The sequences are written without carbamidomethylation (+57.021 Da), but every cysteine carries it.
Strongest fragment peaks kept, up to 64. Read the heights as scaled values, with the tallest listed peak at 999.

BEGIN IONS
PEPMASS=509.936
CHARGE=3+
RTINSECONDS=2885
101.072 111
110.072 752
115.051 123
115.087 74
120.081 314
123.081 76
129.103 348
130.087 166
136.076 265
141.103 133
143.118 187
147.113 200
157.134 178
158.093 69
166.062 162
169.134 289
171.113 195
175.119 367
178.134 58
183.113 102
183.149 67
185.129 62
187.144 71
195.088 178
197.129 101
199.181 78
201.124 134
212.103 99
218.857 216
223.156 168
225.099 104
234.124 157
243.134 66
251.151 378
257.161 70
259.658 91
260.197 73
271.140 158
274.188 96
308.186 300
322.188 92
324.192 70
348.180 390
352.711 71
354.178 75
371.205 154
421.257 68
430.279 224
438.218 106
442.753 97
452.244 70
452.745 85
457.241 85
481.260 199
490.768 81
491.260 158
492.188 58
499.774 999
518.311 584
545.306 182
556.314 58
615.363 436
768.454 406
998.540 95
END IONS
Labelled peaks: 518.311 -> y4; 615.363 -> y5; 175.119 -> y1; 120.081 -> imm F; 308.186 -> y5++; 322.188 -> y2; 259.658 -> y4++; 457.241 -> b3; 158.093 -> y1-NH3; 421.257 -> y3
Best candidate: VK[GG]DINDNPPVFR (prob. 99%)
Formula: C67H106N20O21; Theoretical neutral mass: 1526.7841 Da; Residues whose order the peaks leave open: V1-D3, I4-N7

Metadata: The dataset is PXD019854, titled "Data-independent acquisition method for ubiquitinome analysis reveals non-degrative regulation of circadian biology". Sample: Homo sapiens. The sample: strain: U2OS; material: cells; treatment: MG132 (proteasome inhibitor); dose: 10 µM; time: 4 h; medium: DMEM with 10% fetal bovine serum; extract: diGly (K-ε-GG) antibody enrichment; fraction: pool P1. The protein sample was treated with trypsin for digestion. Instrument: Q Exactive, HCD.